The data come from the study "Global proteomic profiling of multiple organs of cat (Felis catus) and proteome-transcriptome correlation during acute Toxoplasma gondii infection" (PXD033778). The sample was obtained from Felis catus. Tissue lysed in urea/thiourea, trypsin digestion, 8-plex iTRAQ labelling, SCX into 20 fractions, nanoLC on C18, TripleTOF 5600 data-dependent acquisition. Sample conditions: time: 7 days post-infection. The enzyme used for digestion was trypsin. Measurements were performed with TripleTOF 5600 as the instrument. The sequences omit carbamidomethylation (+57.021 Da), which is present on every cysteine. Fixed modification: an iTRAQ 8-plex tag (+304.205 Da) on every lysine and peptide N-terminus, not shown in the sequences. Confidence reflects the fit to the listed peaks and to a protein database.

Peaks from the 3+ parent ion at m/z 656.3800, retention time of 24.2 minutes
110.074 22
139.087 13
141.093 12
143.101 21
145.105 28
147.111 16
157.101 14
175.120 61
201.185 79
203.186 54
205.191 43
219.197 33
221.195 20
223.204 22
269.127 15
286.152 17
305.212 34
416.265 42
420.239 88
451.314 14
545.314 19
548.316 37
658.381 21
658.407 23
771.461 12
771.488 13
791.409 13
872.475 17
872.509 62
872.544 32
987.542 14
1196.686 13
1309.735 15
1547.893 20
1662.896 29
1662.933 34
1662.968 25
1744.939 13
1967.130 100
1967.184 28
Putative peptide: DKQDTLLELQR
Estimated probability: 99%
Modified residues: only the fixed ones
Calculated mass: 1966.1309 Da
Mass error: -6.4 ppm
Matched intensity: 47%
Bonds covered: 8 of 10
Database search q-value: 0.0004
Protein match: Myosin VIIB (MYO7B, A0ABI7YG53)
Position in protein: 749-759
Precursor neutral mass: 1966.118 Da
Order taken from the database: K2-Q3, L9-Q10
What each peak is: y1 (175.120); y2-NH3 (286.152); intact tag (305.212); y3 (416.265); b1 (420.239); y4 (545.314); b4++ (548.316); y5 (658.381); y6 (771.461); y7 (872.509); y8 (987.542); b5 (1196.686); b6 (1309.735); y10 (1547.893); precursor (1967.130)